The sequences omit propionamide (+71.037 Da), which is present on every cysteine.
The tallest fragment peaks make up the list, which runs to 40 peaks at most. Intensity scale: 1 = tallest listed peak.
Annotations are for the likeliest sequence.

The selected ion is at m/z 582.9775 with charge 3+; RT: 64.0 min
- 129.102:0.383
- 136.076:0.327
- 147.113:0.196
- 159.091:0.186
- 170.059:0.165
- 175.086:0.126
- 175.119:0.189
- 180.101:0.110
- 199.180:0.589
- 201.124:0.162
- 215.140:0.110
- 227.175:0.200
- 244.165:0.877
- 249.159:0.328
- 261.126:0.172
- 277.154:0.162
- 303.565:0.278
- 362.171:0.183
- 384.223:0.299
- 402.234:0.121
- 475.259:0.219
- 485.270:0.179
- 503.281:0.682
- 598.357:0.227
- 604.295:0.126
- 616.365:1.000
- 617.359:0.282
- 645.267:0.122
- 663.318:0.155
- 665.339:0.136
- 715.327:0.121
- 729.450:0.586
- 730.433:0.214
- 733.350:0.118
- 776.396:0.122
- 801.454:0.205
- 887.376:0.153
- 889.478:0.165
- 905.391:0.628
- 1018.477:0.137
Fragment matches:
y1-H2O 129.10
y1 147.11
internal II-CO 199.18
internal TL 215.14
internal II 227.18
y2 244.17
b2 261.13
b3 362.17
y4-H2O 384.22
y4 402.23
b4 475.26
y5-H2O 485.27
y5 503.28
y6-H2O 598.36
b5 604.30
y6 616.37
b6-H2O 715.33
y7 729.45
b6 733.35
b8-H2O 887.38
b8 905.39
b9 1018.48
Best candidate: IM[Oxidation]TLEEGDIILTGTPK, very strong
Theoretical neutral mass: 1745.9121 Da | Precursor error: -0.8 ppm | Explained intensity: 68% | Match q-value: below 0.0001 | Protein match: Oxaloacetate tautomerase FAHD1, mitochondrial (FAHD1, Q2HJ98) | Location: 176-191 | Protein's organism: Bos taurus | Precursor neutral mass: 1745.911 Da

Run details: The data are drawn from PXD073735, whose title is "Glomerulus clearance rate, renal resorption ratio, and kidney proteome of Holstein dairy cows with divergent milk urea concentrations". The sample is from Bos taurus. The sample: strain: German Holstein; material: kidney cortex and medulla; medium: total mixed ration, 15% crude protein. Protein digestion was performed with trypsin. Instrument of acquisition: Q Exactive HF.